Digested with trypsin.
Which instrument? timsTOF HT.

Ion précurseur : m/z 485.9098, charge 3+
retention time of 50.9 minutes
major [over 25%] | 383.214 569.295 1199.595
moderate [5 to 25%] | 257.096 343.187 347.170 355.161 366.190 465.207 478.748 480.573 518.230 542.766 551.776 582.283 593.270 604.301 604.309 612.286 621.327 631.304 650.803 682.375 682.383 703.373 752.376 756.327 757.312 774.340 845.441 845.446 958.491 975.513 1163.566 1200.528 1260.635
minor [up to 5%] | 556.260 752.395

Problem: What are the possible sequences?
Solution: QQPEQYLWAHR
Confidence: 0.99
Runners-up: n/a

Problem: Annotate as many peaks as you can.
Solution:
- internal QPE, 355.161
- y3-NH3, 366.190
- y3, 383.214
- b4-H2O, 465.207
- y8-H2O(2+), 542.766
- y8(2+), 551.776
- y4, 569.295
- b5-H2O, 593.270
- internal PEQYL, 631.304
- y5, 682.375
- b6-H2O, 756.327
- b6-NH3, 757.312
- b6, 774.340
- y6, 845.441
- y9, 1199.595

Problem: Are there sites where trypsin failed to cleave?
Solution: No.

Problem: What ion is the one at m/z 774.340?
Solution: The m/z 774.340 peak is b6, meaning the first 6 residues (QQPEQY), charge 1+.